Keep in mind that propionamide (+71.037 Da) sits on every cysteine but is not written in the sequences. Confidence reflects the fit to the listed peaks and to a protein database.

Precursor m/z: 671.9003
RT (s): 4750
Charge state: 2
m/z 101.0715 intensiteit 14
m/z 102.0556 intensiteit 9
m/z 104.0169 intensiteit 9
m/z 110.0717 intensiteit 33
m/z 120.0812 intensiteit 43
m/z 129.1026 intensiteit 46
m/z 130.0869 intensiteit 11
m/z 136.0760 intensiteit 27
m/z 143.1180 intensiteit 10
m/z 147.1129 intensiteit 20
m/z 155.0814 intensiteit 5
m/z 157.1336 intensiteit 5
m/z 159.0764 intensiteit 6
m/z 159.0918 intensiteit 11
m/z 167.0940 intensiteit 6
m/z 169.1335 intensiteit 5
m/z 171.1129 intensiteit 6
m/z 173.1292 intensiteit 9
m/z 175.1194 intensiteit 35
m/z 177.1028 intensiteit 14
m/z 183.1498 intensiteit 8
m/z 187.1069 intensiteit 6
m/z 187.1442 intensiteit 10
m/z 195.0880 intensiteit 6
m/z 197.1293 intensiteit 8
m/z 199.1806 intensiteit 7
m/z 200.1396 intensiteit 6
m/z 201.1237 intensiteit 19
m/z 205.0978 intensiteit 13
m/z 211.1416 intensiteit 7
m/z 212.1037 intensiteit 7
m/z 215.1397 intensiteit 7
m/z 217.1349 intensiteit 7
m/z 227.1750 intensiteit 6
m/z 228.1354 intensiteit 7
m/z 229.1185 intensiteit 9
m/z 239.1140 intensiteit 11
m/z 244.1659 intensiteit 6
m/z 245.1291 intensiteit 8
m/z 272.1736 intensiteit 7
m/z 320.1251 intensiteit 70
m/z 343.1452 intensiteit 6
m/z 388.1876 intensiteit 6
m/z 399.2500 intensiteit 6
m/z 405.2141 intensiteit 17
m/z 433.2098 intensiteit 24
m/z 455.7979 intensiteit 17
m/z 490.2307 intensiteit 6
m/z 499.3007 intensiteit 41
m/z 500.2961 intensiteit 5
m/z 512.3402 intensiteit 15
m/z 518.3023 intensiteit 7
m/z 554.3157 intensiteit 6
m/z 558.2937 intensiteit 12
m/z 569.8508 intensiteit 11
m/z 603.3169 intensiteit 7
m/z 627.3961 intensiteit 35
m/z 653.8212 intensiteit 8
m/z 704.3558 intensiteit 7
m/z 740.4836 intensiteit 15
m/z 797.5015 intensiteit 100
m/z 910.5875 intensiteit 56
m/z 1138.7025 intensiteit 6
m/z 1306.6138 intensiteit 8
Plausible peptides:
* GFDILGIKPVQR (confident, 99%)
Modifications: none
Elemental formula: C62H103N17O16
Error: +6.8 ppm
Intensity explained: 63%
Taxon: Homo sapiens
Order not shown by the fragments: G1-F2, P9-Q11
Identified fragments:
ion	m/z
y(7)	797.50
b(3)	320.13
y(8)	910.59
immonium F	120.08
y(4)	499.30
y(1)	175.12
y(5)	627.40
b(4)	433.21
internal DI-CO	201.12
a(4)	405.21
y(8)++	455.80
y(9)++	512.34
y(6)	740.48
a(2)	177.10
immonium Q	101.07
b(2)	205.10
y(10)++	569.85
internal LG-CO	143.12
internal DI	229.12
internal PV	197.13
internal IL-CO	199.18
b(6)	603.32
internal VQ	228.14
y(10)	1138.70
y(7)++	399.25
internal LG	171.11
internal IL	227.18
internal VQ-CO	200.14
internal PV-CO	169.13

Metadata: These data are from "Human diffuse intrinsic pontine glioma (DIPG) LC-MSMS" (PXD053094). The sample comes from Homo sapiens. Experimental condition: material: anti-Flag immunoprecipitate from whole-cell lysate; extract: Flag affinity pull-down, SDS-PAGE gel bands. Digestion: trypsin. Acquisition details: instrument Q Exactive HF, fragmentation HCD.